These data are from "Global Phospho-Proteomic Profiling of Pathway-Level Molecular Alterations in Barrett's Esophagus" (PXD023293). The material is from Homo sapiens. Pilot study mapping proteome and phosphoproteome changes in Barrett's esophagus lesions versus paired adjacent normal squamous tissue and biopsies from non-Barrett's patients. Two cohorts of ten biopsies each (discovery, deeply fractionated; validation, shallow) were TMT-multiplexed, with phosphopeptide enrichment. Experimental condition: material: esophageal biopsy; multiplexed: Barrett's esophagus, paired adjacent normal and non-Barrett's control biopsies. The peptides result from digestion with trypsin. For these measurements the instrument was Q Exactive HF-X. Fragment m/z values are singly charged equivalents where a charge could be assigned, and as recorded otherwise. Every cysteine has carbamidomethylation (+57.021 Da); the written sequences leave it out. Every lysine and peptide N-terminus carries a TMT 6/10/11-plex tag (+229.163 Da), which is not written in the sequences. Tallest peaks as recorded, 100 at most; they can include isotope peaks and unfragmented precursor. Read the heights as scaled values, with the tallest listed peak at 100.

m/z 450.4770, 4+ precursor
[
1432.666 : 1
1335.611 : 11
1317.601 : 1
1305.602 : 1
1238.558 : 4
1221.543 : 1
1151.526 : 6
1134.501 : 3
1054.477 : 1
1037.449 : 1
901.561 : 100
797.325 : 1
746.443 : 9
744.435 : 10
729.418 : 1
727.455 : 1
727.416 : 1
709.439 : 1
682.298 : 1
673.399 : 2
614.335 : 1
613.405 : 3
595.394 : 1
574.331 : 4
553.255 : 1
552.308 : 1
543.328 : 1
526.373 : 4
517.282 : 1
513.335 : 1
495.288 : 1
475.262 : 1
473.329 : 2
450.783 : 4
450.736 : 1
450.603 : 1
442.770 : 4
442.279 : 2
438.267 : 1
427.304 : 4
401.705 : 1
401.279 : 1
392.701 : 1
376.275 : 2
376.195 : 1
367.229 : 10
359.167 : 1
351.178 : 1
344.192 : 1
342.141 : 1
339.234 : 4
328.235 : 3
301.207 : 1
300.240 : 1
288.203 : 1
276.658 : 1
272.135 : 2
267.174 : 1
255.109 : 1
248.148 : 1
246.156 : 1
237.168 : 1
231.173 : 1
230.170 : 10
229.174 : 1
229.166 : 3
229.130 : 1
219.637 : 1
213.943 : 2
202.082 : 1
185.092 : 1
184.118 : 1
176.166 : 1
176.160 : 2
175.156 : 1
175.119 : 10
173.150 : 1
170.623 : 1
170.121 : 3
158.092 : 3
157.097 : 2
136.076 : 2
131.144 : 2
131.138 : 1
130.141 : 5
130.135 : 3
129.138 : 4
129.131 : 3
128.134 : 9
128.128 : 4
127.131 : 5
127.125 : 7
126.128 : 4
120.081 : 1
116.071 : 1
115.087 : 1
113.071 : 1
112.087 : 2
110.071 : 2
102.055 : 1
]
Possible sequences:
- HPPSPTRDECFAR, probability 99%
Formula: C74[13C]4H120N23[15N]O23S; Share of listed intensity explained: 38%; Cleavages seen: 10 of 12; Observed mass: 1797.879 Da; Order not shown by the fragments: T6-R7, C10-F11
Interpreted peaks: 175.119 = y1+ | 246.156 = y2+ | 553.255 = y4+ | 682.298 = y5+ | 797.325 = y6+ | 1054.477 = y8+ | 1151.526 = y9+ | 1238.558 = y10+ | 1335.611 = y11+ | 1432.666 = y12+ | 367.229 = b1+ | 184.118 = b1++ | 158.092 = y1-NH3+ | 229.130 = y2-NH3+ | 376.195 = y3-NH3+ | 1037.449 = y8-NH3+ | 1134.501 = y9-NH3+ | 1317.601 = y11-H2O+ | 543.328 = b3-H2O+ | 339.234 = a1+ | 102.055 = Imm-E | 110.071 = Imm-H | 112.087 = Imm-R-NH3 | 120.081 = Imm-F | 230.170 = tag ion | 126.128 = reporter ion | 127.125 = reporter ion | 127.131 = reporter ion | 128.128 = reporter ion | 128.134 = reporter ion | 129.131 = reporter ion | 129.138 = reporter ion | 130.135 = reporter ion | 130.141 = reporter ion | 131.138 = reporter ion | 131.144 = reporter ion | 231.173 = tag ion isotope